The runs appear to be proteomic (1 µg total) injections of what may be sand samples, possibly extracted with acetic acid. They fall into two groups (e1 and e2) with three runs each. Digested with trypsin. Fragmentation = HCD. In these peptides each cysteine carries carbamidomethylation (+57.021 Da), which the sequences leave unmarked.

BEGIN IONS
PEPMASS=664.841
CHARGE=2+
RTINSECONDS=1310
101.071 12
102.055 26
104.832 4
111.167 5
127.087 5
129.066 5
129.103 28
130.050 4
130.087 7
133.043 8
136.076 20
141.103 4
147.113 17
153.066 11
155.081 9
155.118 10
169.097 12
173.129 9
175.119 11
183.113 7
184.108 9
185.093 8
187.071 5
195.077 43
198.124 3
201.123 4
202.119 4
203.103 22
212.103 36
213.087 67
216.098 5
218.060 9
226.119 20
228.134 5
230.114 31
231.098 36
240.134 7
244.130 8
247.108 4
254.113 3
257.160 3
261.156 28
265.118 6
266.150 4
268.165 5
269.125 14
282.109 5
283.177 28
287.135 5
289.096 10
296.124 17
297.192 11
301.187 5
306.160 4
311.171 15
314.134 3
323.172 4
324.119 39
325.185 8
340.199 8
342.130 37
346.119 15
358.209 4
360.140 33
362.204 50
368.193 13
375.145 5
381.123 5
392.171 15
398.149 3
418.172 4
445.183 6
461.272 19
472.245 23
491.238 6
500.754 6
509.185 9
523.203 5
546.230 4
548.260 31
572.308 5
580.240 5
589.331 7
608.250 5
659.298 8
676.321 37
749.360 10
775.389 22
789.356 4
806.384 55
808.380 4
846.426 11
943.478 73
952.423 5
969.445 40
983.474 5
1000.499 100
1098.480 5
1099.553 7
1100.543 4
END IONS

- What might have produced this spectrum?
  AGTVGPAVQGVGCR
Probability correct: 99%

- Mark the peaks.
    1000.50 y10
  943.48 y9
  676.32 y6
  212.10 b3-H2O
  230.11 b3
  548.26 y5
  472.25 y9++
  775.39 y7
  226.12 internal GPA
  311.17 b4-H2O
  392.17 y3
  368.19 b5-H2O
  101.07 a2
  846.43 y8
  175.12 y1
  659.30 y6-NH3
  133.04 imm C(cam)
  325.19 internal VGPA
  491.24 y4
  500.75 y10++
  129.07 b2
  268.17 internal PAV
  375.15 y3-NH3
  983.47 y10-NH3
  202.12 a3